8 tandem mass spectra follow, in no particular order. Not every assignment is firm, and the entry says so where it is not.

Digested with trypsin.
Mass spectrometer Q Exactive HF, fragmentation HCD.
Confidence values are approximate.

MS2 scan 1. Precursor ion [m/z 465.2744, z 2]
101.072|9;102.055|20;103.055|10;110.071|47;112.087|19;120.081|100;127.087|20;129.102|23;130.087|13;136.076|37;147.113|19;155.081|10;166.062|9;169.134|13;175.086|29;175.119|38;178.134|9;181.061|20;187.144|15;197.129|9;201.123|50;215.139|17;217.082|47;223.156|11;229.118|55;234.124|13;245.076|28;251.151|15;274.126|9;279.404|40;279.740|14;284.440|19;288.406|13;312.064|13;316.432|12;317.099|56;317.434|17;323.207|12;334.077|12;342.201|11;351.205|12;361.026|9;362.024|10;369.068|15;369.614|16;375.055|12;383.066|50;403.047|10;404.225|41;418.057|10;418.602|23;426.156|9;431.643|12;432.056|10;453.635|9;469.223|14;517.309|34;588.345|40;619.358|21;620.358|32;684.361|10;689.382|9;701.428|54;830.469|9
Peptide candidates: {"VELAIGATR": "very high"}
Assigned peaks:
101.072|9 unknown;102.055|20 immonium E;103.055|10 unknown;110.071|47 unknown;112.087|19 immonium R-NH3;120.081|100 unknown;127.087|20 unknown;129.102|23 unknown;130.087|13 unknown;136.076|37 unknown;147.113|19 unknown;155.081|10 unknown;166.062|9 unknown;169.134|13 unknown;175.086|29 unknown;175.119|38 y(1);178.134|9 unknown;181.061|20 unknown;187.144|15 unknown;197.129|9 unknown;201.123|50 a(2);215.139|17 unknown;217.082|47 unknown;223.156|11 unknown;229.118|55 b(2);234.124|13 unknown;245.076|28 unknown;251.151|15 unknown;274.126|9 unknown;279.404|40 unknown;279.740|14 unknown;284.440|19 unknown;288.406|13 unknown;312.064|13 unknown;316.432|12 unknown;317.099|56 unknown;317.434|17 unknown;323.207|12 unknown;334.077|12 unknown;342.201|11 b(3);351.205|12 unknown;361.026|9 unknown;362.024|10 unknown;369.068|15 unknown;369.614|16 unknown;375.055|12 unknown;383.066|50 unknown;403.047|10 unknown;404.225|41 y(4);418.057|10 unknown;418.602|23 unknown;426.156|9 unknown;431.643|12 unknown;432.056|10 unknown;453.635|9 unknown;469.223|14 unknown;517.309|34 y(5);588.345|40 y(6);619.358|21 unknown;620.358|32 unknown;684.361|10 unknown;689.382|9 unknown;701.428|54 y(7);830.469|9 y(8)

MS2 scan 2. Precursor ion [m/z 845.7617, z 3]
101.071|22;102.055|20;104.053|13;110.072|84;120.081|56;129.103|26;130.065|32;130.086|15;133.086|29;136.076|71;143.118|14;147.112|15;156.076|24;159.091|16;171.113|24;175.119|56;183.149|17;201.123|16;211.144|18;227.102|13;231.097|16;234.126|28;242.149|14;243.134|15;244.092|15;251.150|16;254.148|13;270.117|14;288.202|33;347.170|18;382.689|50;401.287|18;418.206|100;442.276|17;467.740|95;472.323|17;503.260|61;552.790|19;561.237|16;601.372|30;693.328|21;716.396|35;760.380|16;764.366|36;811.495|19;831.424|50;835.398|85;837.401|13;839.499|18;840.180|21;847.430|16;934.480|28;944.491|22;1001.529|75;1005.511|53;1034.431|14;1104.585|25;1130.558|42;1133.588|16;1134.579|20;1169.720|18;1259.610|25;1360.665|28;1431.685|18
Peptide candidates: {"HN[+0.9840]ALNAAAAVAVATEEGIDDEAILR": "low", "HNALN[+0.9840]AAAAVAVATEEGIDDEAILR": "very low"}
The fragments leave the site open.
Assigned peaks, assuming the first:
101.071|22 unknown;102.055|20 immonium E;104.053|13 unknown;110.072|84 immonium H;120.081|56 unknown;129.103|26 unknown;130.065|32 unknown;130.086|15 unknown;133.086|29 unknown;136.076|71 unknown;143.118|14 int(AV-CO);147.112|15 unknown;156.076|24 unknown;159.091|16 unknown;171.113|24 int(AV);175.119|56 y(1);183.149|17 unknown;201.123|16 unknown;211.144|18 unknown;227.102|13 unknown;231.097|16 int(TE);234.126|28 unknown;242.149|14 int(AAV);243.134|15 unknown;244.092|15 unknown;251.150|16 unknown;254.148|13 unknown;270.117|14 unknown;288.202|33 y(2);347.170|18 b(7) 2+;382.689|50 b(8) 2+;401.287|18 y(3);418.206|100 b(9) 2+;442.276|17 unknown;467.740|95 b(10) 2+;472.323|17 y(4);503.260|61 b(11) 2+;552.790|19 b(12) 2+;561.237|16 unknown;601.372|30 y(5);693.328|21 b(7);716.396|35 y(6);760.380|16 unknown;764.366|36 b(8);811.495|19 unknown;831.424|50 y(7);835.398|85 b(9);837.401|13 unknown;839.499|18 unknown;840.180|21 unknown;847.430|16 unknown;934.480|28 b(10);944.491|22 y(8);1001.529|75 y(9);1005.511|53 b(11);1034.431|14 unknown;1104.585|25 b(12);1130.558|42 y(10);1133.588|16 y(23)-NH3 2+;1134.579|20 unknown;1169.720|18 unknown;1259.610|25 y(11);1360.665|28 y(12);1431.685|18 y(13)

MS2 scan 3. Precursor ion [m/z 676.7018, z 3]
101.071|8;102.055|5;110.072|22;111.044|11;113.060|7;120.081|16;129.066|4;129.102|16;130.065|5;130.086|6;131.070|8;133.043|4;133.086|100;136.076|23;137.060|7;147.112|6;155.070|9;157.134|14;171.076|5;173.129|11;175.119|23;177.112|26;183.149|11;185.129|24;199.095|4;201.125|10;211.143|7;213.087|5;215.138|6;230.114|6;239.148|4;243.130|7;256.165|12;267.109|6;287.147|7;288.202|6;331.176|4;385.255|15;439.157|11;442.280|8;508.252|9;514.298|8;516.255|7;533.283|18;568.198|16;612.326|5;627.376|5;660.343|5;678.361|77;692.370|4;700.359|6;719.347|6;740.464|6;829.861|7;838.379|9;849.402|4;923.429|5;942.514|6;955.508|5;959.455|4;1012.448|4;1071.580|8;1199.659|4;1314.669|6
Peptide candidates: {"LSLESAIDKESDLLEPLR": "high"}
Assigned peaks:
101.071|8 unknown;102.055|5 immonium E;110.072|22 unknown;111.044|11 unknown;113.060|7 unknown;120.081|16 unknown;129.066|4 unknown;129.102|16 unknown;130.065|5 unknown;130.086|6 unknown;131.070|8 unknown;133.043|4 unknown;133.086|100 unknown;136.076|23 unknown;137.060|7 unknown;147.112|6 unknown;155.070|9 unknown;157.134|14 unknown;171.076|5 unknown;173.129|11 a(2);175.119|23 y(1);177.112|26 unknown;183.149|11 unknown;185.129|24 unknown;199.095|4 unknown;201.125|10 b(2);211.143|7 unknown;213.087|5 unknown;215.138|6 unknown;230.114|6 unknown;239.148|4 unknown;243.130|7 unknown;256.165|12 unknown;267.109|6 unknown;287.147|7 unknown;288.202|6 y(2);331.176|4 unknown;385.255|15 y(3);439.157|11 unknown;442.280|8 unknown;508.252|9 unknown;514.298|8 y(4);516.255|7 unknown;533.283|18 unknown;568.198|16 unknown;612.326|5 unknown;627.376|5 y(5);660.343|5 unknown;678.361|77 unknown;692.370|4 unknown;700.359|6 unknown;719.347|6 unknown;740.464|6 y(6);829.861|7 unknown;838.379|9 unknown;849.402|4 unknown;923.429|5 unknown;942.514|6 y(8);955.508|5 unknown;959.455|4 unknown;1012.448|4 unknown;1071.580|8 y(9);1199.659|4 y(10);1314.669|6 y(11)

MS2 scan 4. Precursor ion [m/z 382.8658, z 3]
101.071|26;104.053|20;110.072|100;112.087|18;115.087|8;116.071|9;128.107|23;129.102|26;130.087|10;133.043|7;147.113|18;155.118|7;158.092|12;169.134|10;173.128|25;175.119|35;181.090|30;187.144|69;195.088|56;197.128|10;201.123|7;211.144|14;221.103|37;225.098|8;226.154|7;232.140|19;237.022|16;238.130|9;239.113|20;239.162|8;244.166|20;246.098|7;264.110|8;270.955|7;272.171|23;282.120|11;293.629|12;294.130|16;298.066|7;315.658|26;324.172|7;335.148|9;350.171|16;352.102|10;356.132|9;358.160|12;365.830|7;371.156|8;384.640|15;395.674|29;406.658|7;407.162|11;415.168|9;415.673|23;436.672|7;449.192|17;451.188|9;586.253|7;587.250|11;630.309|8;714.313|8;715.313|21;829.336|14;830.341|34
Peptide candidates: {"HGH[+57.0215]LQC[+57.0215]LPK": "low", "H[+57.0215]GHLQC[+57.0215]LPK": "very low"}
The fragments leave the site open.
Assigned peaks, assuming the first:
101.071|26 immonium Q;104.053|20 unknown;110.072|100 immonium H;112.087|18 unknown;115.087|8 unknown;116.071|9 unknown;128.107|23 unknown;129.102|26 y(1)-H2O;130.087|10 y(1)-NH3;133.043|7 immonium C(cam);147.113|18 y(1);155.118|7 unknown;158.092|12 unknown;169.134|10 unknown;173.128|25 unknown;175.119|35 unknown;181.090|30 unknown;187.144|69 unknown;195.088|56 b(2);197.128|10 unknown;201.123|7 unknown;211.144|14 unknown;221.103|37 unknown;225.098|8 unknown;226.154|7 y(2)-H2O;232.140|19 unknown;237.022|16 unknown;238.130|9 unknown;239.113|20 unknown;239.162|8 unknown;244.166|20 y(2);246.098|7 unknown;264.110|8 unknown;270.955|7 unknown;272.171|23 unknown;282.120|11 unknown;293.629|12 unknown;294.130|16 unknown;298.066|7 unknown;315.658|26 b(5) 2+;324.172|7 unknown;335.148|9 unknown;350.171|16 unknown;352.102|10 unknown;356.132|9 unknown;358.160|12 unknown;365.830|7 unknown;371.156|8 b(3)-H2O;384.640|15 unknown;395.674|29 b(6) 2+;406.658|7 unknown;407.162|11 unknown;415.168|9 unknown;415.673|23 unknown;436.672|7 unknown;449.192|17 unknown;451.188|9 unknown;586.253|7 unknown;587.250|11 unknown;630.309|8 b(5);714.313|8 unknown;715.313|21 unknown;829.336|14 unknown;830.341|34 unknown

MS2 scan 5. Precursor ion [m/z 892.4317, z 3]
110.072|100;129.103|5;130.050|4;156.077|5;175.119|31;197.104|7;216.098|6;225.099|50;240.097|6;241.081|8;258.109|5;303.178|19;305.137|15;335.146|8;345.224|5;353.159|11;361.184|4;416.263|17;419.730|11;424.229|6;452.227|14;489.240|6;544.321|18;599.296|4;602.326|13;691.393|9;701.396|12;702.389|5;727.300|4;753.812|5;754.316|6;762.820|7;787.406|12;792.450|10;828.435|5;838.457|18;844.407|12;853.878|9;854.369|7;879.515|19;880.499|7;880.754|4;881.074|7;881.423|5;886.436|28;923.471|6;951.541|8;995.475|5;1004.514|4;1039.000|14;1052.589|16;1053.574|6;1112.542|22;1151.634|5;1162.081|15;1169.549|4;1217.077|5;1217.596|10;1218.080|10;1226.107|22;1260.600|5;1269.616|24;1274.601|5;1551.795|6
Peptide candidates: {"HSQVFSTAEDNQSAVTIHVLQGER with a sodium ion in place of a proton (+21.982 Da) (unlocalised)": "high"}
Assigned peaks:
110.072|100 immonium H;129.103|5 unknown;130.050|4 unknown;156.077|5 unknown;175.119|31 y(1);197.104|7 a(2);216.098|6 int(SQ);225.099|50 b(2);240.097|6 unknown;241.081|8 unknown;258.109|5 unknown;303.178|19 unknown;305.137|15 unknown;335.146|8 b(3)-H2O;345.224|5 unknown;353.159|11 b(3);361.184|4 y(3);416.263|17 unknown;419.730|11 y(7) 2+;424.229|6 a(4);452.227|14 b(4);489.240|6 y(4);544.321|18 unknown;599.296|4 b(5);602.326|13 y(5);691.393|9 unknown;701.396|12 y(6);702.389|5 unknown;727.300|4 b(13) 2+;753.812|5 b(14)-H2O 2+;754.316|6 b(14)-NH3 2+;762.820|7 b(14) 2+;787.406|12 unknown;792.450|10 unknown;828.435|5 unknown;838.457|18 y(7);844.407|12 unknown;853.878|9 b(16)-H2O 2+;854.369|7 b(16)-NH3 2+;879.515|19 unknown;880.499|7 unknown;880.754|4 unknown;881.074|7 unknown;881.423|5 unknown;886.436|28 precursor-H2O 3+;923.471|6 unknown;951.541|8 y(8);995.475|5 y(18) 2+;1004.514|4 unknown;1039.000|14 y(19) 2+;1052.589|16 y(9);1053.574|6 unknown;1112.542|22 y(20) 2+;1151.634|5 unknown;1162.081|15 y(21) 2+;1169.549|4 unknown;1217.077|5 unknown;1217.596|10 y(22)-NH3 2+;1218.080|10 unknown;1226.107|22 y(22) 2+;1260.600|5 y(23)-H2O 2+;1269.616|24 y(23) 2+;1274.601|5 unknown;1551.795|6 unknown

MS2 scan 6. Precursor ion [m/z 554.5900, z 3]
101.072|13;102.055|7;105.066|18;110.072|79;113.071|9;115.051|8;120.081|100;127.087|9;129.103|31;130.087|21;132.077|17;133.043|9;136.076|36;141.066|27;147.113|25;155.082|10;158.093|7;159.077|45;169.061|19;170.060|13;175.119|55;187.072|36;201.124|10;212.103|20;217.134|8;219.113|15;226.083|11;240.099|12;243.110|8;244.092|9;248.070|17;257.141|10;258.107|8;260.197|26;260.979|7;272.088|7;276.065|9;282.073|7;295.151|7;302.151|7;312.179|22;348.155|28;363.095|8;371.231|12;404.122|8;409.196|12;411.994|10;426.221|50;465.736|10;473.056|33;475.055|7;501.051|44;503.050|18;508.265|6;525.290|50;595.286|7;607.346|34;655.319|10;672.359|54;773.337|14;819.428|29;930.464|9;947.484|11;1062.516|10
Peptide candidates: no peptide assigned

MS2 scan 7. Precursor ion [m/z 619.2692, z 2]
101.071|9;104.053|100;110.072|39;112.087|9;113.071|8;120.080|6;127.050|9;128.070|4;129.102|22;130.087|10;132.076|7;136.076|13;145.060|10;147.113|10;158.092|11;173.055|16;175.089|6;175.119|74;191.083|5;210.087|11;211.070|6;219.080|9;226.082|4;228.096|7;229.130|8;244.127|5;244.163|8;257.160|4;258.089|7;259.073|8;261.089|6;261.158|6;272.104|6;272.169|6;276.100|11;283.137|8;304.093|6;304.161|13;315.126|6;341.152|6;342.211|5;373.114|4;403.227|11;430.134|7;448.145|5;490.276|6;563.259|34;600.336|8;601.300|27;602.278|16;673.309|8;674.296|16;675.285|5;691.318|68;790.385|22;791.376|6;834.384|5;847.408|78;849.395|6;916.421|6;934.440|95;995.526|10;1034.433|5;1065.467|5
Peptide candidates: {"N[+0.9840]GMSGVQC[+57.0215]VER": "very high"}
Assigned peaks:
101.071|9 immonium Q;104.053|100 immonium M;110.072|39 unknown;112.087|9 immonium R-NH3;113.071|8 unknown;120.080|6 unknown;127.050|9 unknown;128.070|4 unknown;129.102|22 unknown;130.087|10 unknown;132.076|7 unknown;136.076|13 unknown;145.060|10 a(2);147.113|10 unknown;158.092|11 y(1)-NH3;173.055|16 b(2);175.089|6 unknown;175.119|74 y(1);191.083|5 int(MS-CO);210.087|11 unknown;211.070|6 unknown;219.080|9 int(MS);226.082|4 unknown;228.096|7 unknown;229.130|8 unknown;244.127|5 int(SGV);244.163|8 unknown;257.160|4 unknown;258.089|7 unknown;259.073|8 unknown;261.089|6 unknown;261.158|6 unknown;272.104|6 unknown;272.169|6 unknown;276.100|11 a(3);283.137|8 unknown;304.093|6 b(3);304.161|13 y(2);315.126|6 unknown;341.152|6 unknown;342.211|5 unknown;373.114|4 b(4)-H2O;403.227|11 y(3);430.134|7 b(5)-H2O;448.145|5 b(5);490.276|6 unknown;563.259|34 y(4);600.336|8 unknown;601.300|27 unknown;602.278|16 unknown;673.309|8 y(5)-H2O;674.296|16 y(5)-NH3;675.285|5 unknown;691.318|68 y(5);790.385|22 y(6);791.376|6 unknown;834.384|5 unknown;847.408|78 y(7);849.395|6 unknown;916.421|6 y(8)-H2O;934.440|95 y(8);995.526|10 unknown;1034.433|5 unknown;1065.467|5 unknown

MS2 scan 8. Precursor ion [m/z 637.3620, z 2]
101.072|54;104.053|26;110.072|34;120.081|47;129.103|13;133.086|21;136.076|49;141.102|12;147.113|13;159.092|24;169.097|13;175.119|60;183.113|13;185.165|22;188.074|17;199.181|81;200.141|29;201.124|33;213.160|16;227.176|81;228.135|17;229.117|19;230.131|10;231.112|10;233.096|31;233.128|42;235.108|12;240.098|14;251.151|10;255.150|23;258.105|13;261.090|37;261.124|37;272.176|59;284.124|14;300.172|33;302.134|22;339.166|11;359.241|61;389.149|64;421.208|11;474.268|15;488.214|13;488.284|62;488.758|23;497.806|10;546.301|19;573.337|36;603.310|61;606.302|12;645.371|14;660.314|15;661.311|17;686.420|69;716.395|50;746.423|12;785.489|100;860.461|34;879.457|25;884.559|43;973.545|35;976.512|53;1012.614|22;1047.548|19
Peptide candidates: {"ILAPYIN[+0.9840]EAIR": "very high"}
Assigned peaks:
101.072|54 unknown;104.053|26 unknown;110.072|34 unknown;120.081|47 unknown;129.103|13 unknown;133.086|21 unknown;136.076|49 immonium Y;141.102|12 unknown;147.113|13 unknown;159.092|24 unknown;169.097|13 unknown;175.119|60 y(1);183.113|13 unknown;185.165|22 unknown;188.074|17 unknown;199.181|81 a(2);200.141|29 unknown;201.124|33 unknown;213.160|16 unknown;227.176|81 b(2);228.135|17 unknown;229.117|19 unknown;230.131|10 unknown;231.112|10 unknown;233.096|31 unknown;233.128|42 unknown;235.108|12 unknown;240.098|14 unknown;251.151|10 unknown;255.150|23 unknown;258.105|13 unknown;261.090|37 unknown;261.124|37 unknown;272.176|59 unknown;284.124|14 unknown;300.172|33 unknown;302.134|22 unknown;339.166|11 unknown;359.241|61 y(3);389.149|64 unknown;421.208|11 unknown;474.268|15 unknown;488.214|13 unknown;488.284|62 y(4);488.758|23 y(8) 2+;497.806|10 unknown;546.301|19 unknown;573.337|36 unknown;603.310|61 y(5);606.302|12 unknown;645.371|14 unknown;660.314|15 unknown;661.311|17 unknown;686.420|69 unknown;716.395|50 y(6);746.423|12 unknown;785.489|100 unknown;860.461|34 unknown;879.457|25 y(7);884.559|43 unknown;973.545|35 unknown;976.512|53 y(8);1012.614|22 unknown;1047.548|19 y(9)